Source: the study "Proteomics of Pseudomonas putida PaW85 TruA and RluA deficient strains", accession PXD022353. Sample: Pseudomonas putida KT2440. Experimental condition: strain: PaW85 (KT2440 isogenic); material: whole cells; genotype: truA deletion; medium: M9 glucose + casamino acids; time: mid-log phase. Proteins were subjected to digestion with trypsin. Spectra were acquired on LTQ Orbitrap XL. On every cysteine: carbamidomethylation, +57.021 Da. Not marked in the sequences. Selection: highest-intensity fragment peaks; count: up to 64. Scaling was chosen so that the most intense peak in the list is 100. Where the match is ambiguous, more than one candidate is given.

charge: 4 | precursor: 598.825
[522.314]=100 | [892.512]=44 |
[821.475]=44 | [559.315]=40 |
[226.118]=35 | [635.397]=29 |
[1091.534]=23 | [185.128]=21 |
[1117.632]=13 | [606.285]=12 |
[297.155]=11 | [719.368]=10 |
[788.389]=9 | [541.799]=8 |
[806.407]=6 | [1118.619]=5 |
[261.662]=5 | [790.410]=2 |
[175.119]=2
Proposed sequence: IAPEHLELSVADPQAWLPHIR
Probability: 90%
Other candidates: n/a
Modifications: none; Intensity explained: 88%; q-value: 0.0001; Protein: Histidinol dehydrogenase (hisD, P59400); Organism: Pseudomonas putida; Observed mass: 2391.271 Da
Peak identities:
175.119 → y_1 +R
522.314 → y_4 +PHI
261.662 → y_4(2+)
635.397 → y_5 +L
821.475 → y_6 +W
892.512 → y_7 +A
1117.632 → y_9 +PQ
559.315 → y_9(2+)
185.128 → b_2 +IA
790.410 → b_7
226.118 → int PQ
297.155 → int PQA
606.285 → int PEHLE
719.368 → int PEHLEL